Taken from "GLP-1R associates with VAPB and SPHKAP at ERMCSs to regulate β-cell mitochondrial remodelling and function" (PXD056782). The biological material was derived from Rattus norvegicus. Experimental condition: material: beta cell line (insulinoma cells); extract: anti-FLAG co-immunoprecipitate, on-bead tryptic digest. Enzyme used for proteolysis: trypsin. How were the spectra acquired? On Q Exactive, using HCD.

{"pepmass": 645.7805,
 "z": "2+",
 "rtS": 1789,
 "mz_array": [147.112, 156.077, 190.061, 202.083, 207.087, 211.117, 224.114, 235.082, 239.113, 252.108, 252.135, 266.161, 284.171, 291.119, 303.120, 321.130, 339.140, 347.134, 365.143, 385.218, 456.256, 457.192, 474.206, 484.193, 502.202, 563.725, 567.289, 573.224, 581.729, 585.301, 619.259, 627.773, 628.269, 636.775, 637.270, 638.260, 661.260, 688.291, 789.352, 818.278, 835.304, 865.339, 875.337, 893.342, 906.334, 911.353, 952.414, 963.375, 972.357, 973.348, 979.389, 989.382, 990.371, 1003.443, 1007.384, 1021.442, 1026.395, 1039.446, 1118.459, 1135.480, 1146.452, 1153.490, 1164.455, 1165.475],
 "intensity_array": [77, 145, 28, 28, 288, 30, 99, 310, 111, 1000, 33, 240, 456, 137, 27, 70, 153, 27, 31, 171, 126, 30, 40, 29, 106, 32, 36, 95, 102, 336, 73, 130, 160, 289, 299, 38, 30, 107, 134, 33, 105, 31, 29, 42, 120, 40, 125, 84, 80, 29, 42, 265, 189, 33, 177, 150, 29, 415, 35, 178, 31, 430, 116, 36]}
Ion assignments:
y1+	147.11
y2+	284.17
y3+	385.22
y4+	456.26
y5+	585.30
y7+	789.35
y8+	952.41
y9+	1039.45
y10+	1153.49
b2+	252.11
b3+	339.14
b4+	502.20
b7+	835.30
b8+	906.33
b9+	1007.38
y2-H2O+	266.16
y5-H2O+	567.29
y9-H2O+	1021.44
y10-H2O+	1135.48
b2-NH3+	235.08
b3-H2O+	321.13
b4-H2O+	484.19
b7-NH3+	818.28
b9-H2O+	989.38
b10-H2O++	563.73
a2+	224.11
a4+	474.21
a9+	979.39
parent-H2O++	636.78
parent-NH3++	637.27
NS internal	202.08
TH-CO internal	211.12
TH internal	239.11
NSY-H2O internal	347.13
NSY internal	365.14
Possible sequences:
  HNSYTCEATHK	99%
PTMs: none
Molecular formula: C53H79N17O19S
Intensity explained: 74%
Measured neutral mass: 1289.546 Da
Residues whose order the peaks leave open: T5-C6